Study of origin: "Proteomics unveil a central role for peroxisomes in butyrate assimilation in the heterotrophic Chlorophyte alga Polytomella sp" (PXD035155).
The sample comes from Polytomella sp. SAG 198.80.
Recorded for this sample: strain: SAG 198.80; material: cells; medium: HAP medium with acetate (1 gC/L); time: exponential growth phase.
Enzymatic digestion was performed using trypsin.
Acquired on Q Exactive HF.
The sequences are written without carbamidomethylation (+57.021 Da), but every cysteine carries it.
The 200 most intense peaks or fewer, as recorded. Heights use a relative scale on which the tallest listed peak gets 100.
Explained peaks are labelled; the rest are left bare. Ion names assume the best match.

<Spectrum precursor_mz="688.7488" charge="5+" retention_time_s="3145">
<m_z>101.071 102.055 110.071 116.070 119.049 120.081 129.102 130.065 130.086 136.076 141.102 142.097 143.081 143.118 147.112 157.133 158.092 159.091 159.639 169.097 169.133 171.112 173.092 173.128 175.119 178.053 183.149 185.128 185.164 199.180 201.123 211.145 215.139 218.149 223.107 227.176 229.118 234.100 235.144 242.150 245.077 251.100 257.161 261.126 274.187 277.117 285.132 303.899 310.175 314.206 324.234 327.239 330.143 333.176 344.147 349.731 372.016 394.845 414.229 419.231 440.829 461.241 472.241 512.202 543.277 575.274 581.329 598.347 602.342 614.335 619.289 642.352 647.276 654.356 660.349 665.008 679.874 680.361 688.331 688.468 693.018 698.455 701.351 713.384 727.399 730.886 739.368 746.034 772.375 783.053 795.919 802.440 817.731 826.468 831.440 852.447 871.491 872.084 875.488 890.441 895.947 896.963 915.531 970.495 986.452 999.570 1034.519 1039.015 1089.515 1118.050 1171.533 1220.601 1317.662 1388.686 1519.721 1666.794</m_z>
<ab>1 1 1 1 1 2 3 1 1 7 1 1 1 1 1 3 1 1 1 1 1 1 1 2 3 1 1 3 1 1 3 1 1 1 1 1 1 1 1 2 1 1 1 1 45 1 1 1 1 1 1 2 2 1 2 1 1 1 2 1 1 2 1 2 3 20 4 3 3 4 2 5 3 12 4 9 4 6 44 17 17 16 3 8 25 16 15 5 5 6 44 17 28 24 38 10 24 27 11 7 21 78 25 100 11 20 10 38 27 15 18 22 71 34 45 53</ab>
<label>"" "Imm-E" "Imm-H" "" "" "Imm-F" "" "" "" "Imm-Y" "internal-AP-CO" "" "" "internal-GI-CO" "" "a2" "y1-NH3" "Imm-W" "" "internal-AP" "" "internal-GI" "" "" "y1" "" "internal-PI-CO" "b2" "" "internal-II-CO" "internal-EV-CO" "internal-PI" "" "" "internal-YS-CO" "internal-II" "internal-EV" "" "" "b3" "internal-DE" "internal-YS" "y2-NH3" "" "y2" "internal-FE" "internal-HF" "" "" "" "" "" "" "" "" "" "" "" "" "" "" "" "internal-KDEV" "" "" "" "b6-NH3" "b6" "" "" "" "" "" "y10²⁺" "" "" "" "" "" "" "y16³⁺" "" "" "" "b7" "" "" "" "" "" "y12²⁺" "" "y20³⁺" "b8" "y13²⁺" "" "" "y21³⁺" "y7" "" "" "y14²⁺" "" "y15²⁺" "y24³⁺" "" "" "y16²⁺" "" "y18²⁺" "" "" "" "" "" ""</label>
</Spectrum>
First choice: LAGIKDEVYSEGTHFMAPWFERPIIYDVR
P(correct): 99%
Theoretical neutral mass: 3438.7071 Da
Matched intensity: 47%
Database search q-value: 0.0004